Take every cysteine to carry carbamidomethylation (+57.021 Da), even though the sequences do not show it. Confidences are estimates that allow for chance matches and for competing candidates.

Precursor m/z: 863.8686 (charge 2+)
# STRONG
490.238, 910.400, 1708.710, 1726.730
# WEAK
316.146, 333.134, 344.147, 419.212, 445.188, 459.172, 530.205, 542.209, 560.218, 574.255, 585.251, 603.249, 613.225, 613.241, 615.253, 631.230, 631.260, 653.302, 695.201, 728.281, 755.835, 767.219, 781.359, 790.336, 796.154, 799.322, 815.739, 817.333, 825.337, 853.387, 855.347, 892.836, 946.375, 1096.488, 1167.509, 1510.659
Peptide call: TDVEDAWEQYWER
Est. probability: 99%
Other possibilities: nothing close
Mods: none
Molecular formula: C77H103N19O27
Calculated monoisotopic mass: 1725.7271 Da
Share of listed intensity explained: 82%
Bonds covered: 9 of 12
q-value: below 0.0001
Protein match: Histidinol-phosphatase (Amuc_1427, B2UKX6)
Residues: 131-143
Organism: Akkermansia muciniphila
Precursor neutral mass: 1725.723 Da
Annotated peaks: 316.146 -> b3; 344.147 -> internal DVE; 445.188 -> b4; 459.172 -> internal DVED; 490.238 -> y3; 542.209 -> b5-H2O; 560.218 -> b5; 613.241 -> b6-H2O; 631.260 -> b6; 653.302 -> y4; 755.835 -> y11(2+); 781.359 -> y5; 799.322 -> b7-H2O; 817.333 -> b7; 855.347 -> parent-NH3(2+); 910.400 -> y6; 946.375 -> b8; 1096.488 -> y7; 1167.509 -> y8; 1510.659 -> y11; 1726.730 -> parent

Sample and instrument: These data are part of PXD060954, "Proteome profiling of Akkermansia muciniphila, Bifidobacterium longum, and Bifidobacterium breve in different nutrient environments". Sample source (organism): Akkermansia muciniphila ATCC BAA-835. Conditions of this sample: strain: ATCC BAA-835; treatment: monoculture; medium: BHI base medium; material: cell pellet; time: 24 h. Proteolysis: trypsin. The instrument used was timsTOF Pro.